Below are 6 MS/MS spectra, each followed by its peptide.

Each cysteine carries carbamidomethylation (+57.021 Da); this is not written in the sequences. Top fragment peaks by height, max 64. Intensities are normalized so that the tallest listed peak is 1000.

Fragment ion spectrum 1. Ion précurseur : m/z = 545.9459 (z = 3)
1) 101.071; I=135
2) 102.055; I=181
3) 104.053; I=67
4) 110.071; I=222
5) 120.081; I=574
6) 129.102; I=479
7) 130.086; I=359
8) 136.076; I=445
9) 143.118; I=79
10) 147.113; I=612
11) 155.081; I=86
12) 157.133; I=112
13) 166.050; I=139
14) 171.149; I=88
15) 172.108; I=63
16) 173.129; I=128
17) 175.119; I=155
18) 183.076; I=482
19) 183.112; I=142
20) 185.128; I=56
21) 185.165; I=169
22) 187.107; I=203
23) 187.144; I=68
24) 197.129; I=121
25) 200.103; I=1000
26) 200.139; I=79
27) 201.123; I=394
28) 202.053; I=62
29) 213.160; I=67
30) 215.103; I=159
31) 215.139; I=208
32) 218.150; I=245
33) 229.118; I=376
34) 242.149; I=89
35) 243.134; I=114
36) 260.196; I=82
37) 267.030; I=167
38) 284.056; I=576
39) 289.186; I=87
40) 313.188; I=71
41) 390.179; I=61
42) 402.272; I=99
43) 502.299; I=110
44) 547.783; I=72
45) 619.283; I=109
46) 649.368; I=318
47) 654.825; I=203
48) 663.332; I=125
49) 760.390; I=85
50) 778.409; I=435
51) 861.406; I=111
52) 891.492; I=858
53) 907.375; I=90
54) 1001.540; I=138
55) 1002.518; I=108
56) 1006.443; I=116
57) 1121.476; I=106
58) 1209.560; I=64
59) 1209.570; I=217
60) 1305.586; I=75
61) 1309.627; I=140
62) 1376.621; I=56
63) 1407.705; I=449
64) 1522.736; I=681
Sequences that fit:
1. IDVVDEERYDIAAK - very strong
Mods: none
Precursor mass error: +0.4 ppm
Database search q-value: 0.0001
Source protein: Troponin 1 (tnni4b.2, Q6IQ92)
Species: Danio rerio
Interpreted peaks: 102.055: immonium E | 129.102: y1-H2O | 130.086: y1-NH3 | 136.076: immonium Y | 147.113: y1 | 200.139: y2-H2O | 201.123: a2 | 218.150: y2 | 229.118: b2 | 289.186: y3 | 402.272: y4 | 654.825: y11^2+ | 663.332: y6-NH3 | 1209.570: y10 | 1407.705: y12 | 1522.736: y13

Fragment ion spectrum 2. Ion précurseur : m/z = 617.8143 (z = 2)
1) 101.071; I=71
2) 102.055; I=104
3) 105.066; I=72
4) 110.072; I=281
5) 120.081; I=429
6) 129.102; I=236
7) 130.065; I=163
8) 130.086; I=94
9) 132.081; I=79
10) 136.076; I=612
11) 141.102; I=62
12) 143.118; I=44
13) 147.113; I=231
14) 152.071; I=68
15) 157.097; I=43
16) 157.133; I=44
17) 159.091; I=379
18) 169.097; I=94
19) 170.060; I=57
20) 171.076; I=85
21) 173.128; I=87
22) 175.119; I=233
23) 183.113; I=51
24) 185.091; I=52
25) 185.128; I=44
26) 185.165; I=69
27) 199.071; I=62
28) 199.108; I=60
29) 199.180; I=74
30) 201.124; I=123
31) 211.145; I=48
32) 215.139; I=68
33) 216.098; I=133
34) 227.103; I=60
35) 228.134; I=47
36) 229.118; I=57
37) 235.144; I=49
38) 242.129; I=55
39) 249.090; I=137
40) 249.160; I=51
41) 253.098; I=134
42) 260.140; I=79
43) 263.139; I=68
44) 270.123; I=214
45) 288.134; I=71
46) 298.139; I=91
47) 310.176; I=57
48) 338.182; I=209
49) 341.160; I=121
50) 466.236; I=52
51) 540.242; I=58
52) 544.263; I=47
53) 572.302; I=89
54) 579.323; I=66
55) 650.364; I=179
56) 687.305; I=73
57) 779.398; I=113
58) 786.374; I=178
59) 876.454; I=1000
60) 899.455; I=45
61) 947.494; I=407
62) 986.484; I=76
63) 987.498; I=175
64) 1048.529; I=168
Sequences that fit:
1. WTAPEAIQYR - very strong
Mods: none
Precursor mass error: -0.1 ppm
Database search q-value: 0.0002
Interpreted peaks: 101.071: immonium Q | 102.055: immonium E | 136.076: immonium Y | 141.102: internal-AP-CO | 157.133: internal-AI-CO | 159.091: immonium W | 169.097: internal-AP | 175.119: y1 | 185.128: internal-AI | 199.108: internal-PE-CO | 227.103: internal-PE | 260.140: a2 | 270.123: b2-H2O | 288.134: b2 | 298.139: internal-APE | 338.182: y2 | 341.160: b3-H2O | 466.236: y3 | 579.323: y4 | 650.364: y5 | 779.398: y6 | 876.454: y7 | 947.494: y8 | 1048.529: y9

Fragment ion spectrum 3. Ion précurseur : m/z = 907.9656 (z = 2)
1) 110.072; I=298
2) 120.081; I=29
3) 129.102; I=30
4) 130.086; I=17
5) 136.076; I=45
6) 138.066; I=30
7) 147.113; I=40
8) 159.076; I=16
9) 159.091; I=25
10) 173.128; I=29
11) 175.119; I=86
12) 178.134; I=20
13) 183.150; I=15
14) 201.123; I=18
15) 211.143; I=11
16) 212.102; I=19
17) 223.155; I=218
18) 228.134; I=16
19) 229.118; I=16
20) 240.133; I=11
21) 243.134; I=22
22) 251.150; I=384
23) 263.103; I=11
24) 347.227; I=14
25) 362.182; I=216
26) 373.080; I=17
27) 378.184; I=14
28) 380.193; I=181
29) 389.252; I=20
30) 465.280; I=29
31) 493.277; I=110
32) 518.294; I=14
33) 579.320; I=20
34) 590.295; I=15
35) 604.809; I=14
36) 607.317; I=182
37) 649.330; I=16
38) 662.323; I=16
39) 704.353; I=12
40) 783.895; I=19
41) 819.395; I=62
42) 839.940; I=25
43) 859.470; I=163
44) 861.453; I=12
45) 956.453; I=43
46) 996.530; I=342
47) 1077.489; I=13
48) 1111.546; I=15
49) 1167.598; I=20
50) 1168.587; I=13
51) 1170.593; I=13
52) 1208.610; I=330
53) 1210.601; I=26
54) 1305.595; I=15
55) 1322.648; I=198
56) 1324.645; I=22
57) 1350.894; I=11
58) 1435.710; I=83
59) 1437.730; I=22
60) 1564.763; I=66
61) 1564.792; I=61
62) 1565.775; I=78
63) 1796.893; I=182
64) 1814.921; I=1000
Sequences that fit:
1. HLEINPDHPIMETLR - very strong
Mods: none
Precursor mass error: +1.2 ppm
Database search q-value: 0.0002
Source protein: Heat shock protein HSP 90-beta (hsp90ab1, O57521)
Species: Danio rerio
Interpreted peaks: 110.072: immonium H | 175.119: y1 | 183.150: internal-PI-CO | 211.143: internal-PI | 212.102: internal-NP | 223.155: a2 | 228.134: internal-IN | 243.134: internal-LE | 251.150: b2 | 362.182: b3-H2O | 380.193: b3 | 389.252: y3 | 465.280: a4 | 493.277: b4 | 518.294: y4 | 579.320: a5 | 590.295: b5-NH3 | 604.809: y10^2+ | 607.317: b5 | 649.330: y5 | 819.395: b7 | 859.470: y7 | 956.453: b8 | 996.530: y8 | 1111.546: y9 | 1208.610: y10 | 1322.648: y11 | 1564.792: y13 | 1814.921: parent

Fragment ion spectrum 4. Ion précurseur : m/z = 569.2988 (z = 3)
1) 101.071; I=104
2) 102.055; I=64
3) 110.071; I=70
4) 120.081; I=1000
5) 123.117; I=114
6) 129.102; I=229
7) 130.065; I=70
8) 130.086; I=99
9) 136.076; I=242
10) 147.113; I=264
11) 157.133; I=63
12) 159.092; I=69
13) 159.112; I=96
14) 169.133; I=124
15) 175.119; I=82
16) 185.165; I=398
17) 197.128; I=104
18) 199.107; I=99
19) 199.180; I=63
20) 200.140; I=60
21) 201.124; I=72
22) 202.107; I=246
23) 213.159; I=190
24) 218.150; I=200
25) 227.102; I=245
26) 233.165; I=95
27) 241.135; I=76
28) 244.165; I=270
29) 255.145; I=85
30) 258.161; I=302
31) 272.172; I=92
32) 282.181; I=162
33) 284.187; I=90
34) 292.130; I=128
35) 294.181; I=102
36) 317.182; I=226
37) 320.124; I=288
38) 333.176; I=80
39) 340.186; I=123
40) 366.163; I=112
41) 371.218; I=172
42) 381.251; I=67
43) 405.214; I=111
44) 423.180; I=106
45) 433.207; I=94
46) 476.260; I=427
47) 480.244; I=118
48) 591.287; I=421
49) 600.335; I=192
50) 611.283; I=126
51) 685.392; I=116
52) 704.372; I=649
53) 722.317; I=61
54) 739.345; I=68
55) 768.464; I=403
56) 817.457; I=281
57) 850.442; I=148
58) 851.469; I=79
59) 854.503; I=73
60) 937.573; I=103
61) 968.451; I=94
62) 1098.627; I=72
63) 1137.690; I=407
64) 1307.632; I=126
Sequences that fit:
1. VLSVPELTQQMFDAK - very strong
Mods: none
Precursor mass error: -0.6 ppm
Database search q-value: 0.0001
Interpreted peaks: 101.071: immonium Q | 102.055: immonium E | 120.081: immonium F | 129.102: y1-H2O | 130.086: y1-NH3 | 147.113: y1 | 185.165: a2 | 200.140: y2-H2O | 201.124: y2-NH3 | 213.159: b2 | 218.150: y2 | 282.181: b3-H2O | 333.176: y3 | 340.186: internal-PEL | 381.251: b4-H2O | 480.244: y4 | 611.283: y5 | 722.317: y6-NH3 | 739.345: y6 | 968.451: y8 | 1307.632: y11

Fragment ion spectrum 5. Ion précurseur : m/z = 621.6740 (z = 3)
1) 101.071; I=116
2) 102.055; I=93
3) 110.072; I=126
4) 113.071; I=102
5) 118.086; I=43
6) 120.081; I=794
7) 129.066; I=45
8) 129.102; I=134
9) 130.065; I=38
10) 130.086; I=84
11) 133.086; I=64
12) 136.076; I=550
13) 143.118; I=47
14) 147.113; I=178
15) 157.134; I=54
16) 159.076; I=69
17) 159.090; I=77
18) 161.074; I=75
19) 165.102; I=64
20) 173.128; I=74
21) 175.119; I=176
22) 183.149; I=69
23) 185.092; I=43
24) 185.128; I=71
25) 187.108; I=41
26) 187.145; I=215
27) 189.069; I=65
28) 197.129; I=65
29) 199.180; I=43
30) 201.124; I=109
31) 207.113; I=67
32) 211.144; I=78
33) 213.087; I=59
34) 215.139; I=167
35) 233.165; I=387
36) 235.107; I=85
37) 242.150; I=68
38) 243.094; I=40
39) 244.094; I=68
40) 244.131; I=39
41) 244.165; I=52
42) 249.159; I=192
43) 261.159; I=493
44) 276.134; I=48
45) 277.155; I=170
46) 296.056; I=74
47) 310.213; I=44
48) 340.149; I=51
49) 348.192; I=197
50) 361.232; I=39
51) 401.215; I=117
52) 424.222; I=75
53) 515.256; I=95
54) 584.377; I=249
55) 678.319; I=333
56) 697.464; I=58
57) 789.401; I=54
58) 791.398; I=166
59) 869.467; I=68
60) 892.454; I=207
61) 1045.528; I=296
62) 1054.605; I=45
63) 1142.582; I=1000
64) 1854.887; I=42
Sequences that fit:
1. LFYLALPPSVYHDVTK - strong
Mods: none
Precursor mass error: +1.3 ppm
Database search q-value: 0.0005
Source protein: Glucose-6-phosphate 1-dehydrogenase (g6pd, A0A8M2B959)
Species: Danio rerio
Interpreted peaks: 110.072: immonium H | 120.081: immonium F | 129.102: y1-H2O | 130.086: y1-NH3 | 136.076: immonium Y | 147.113: y1 | 157.134: internal-LA-CO | 173.128: internal-VT-CO | 183.149: internal-LP-CO | 185.092: internal-PS | 185.128: internal-LA | 187.108: internal-SV | 201.124: internal-VT | 211.144: internal-LP | 233.165: a2 | 249.159: internal-YL-CO | 261.159: b2 | 277.155: internal-YL | 348.192: internal-YLA | 424.222: b3 | 1045.528: y9 | 1142.582: y10

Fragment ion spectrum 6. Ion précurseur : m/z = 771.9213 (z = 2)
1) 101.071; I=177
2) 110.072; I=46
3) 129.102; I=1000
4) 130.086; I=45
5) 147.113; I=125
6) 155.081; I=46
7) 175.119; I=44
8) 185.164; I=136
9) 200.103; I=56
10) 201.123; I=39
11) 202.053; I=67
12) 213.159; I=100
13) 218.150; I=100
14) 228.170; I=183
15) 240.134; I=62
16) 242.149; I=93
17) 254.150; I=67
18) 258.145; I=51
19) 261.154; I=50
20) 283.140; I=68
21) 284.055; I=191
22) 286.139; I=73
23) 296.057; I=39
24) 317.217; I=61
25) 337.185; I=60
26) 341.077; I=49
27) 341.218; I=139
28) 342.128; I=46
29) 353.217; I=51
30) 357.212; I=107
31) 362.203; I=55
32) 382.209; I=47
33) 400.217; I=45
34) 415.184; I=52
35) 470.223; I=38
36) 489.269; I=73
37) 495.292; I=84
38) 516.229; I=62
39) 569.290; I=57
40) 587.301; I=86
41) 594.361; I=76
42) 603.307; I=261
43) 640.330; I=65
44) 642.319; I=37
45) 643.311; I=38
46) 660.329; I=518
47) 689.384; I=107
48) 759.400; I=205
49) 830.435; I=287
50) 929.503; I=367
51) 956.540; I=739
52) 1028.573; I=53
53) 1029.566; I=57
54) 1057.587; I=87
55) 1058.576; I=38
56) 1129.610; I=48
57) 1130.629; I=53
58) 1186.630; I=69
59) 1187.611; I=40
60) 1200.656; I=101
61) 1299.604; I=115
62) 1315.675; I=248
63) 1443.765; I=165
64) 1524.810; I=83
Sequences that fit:
1. VKEETPGLSIGDVAK - very strong
Mods: none
Precursor mass error: -1.3 ppm
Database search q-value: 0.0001
Source protein: High mobility group box 1a (hmgb1a, Q6NX86)
Species: Danio rerio
Interpreted peaks: 129.102: y1-H2O | 130.086: y1-NH3 | 147.113: y1 | 201.123: y2-NH3 | 218.150: y2 | 228.170: b2 | 240.134: internal-GLS-H2O | 258.145: internal-GLS | 286.139: internal-IGD | 317.217: y3 | 357.212: b3 | 489.269: y5 | 569.290: b5-H2O | 587.301: b5 | 689.384: y7 | 956.540: y10 | 1057.587: y11 | 1186.630: y12 | 1315.675: y13 | 1443.765: y14

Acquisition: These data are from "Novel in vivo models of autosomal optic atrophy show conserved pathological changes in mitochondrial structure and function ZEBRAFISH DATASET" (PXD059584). Sampled organism(s): Danio rerio. The protease used was trypsin. Recorded on Q Exactive. Fragments with a clear isotope pattern were recalculated as singly charged ions.